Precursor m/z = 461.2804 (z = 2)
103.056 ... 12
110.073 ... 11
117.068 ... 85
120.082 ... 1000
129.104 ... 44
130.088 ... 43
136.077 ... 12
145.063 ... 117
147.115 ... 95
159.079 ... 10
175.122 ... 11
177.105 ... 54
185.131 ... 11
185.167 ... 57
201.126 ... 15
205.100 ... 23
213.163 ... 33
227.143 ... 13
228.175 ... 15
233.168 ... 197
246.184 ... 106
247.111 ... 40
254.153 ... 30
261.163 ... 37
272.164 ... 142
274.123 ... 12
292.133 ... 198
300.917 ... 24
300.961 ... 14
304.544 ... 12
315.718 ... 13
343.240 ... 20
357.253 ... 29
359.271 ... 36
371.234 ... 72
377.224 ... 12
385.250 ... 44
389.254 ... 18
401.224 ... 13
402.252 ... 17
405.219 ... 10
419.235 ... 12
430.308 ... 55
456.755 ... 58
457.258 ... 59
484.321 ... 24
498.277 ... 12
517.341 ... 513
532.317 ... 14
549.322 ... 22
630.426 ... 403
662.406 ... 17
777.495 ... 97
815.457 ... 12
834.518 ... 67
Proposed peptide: SGFISALVK [very strong]
Elemental formula: C43H72N10O12 | Calculated monoisotopic mass: 920.5331 Da | Intensity explained: 89% | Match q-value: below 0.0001 | Stretches of unproven order: none
Interpreted peaks:
117.068,a2
120.082,imm(F)
129.104,y1-H2O
130.088,y1-NH3
145.063,b2
147.115,y1
159.079,SA internal
177.105,GF-CO internal
185.131,AL internal
185.167,LV-CO internal
201.126,IS internal
205.100,GF internal
213.163,LV internal
228.175,y2-H2O
233.168,FI-CO internal
246.184,y2
254.153,ISA-H2O internal
261.163,FI internal
272.164,ISA internal
274.123,b3-H2O
292.133,b3
315.718,y6++
359.271,y3
371.234,SALV internal
377.224,a4
385.250,ISAL internal
389.254,y7++
405.219,b4
419.235,FISA internal
430.308,y4
517.341,y5
630.426,y6
777.495,y7
834.518,y8

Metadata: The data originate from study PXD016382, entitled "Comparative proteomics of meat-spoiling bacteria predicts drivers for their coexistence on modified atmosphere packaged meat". Sample details: material: bacterial cells; medium: meat simulation medium; time: exponential growth phase. The proteins underwent trypsin digestion. Acquisition details: instrument Q Exactive HF-X, fragmentation HCD.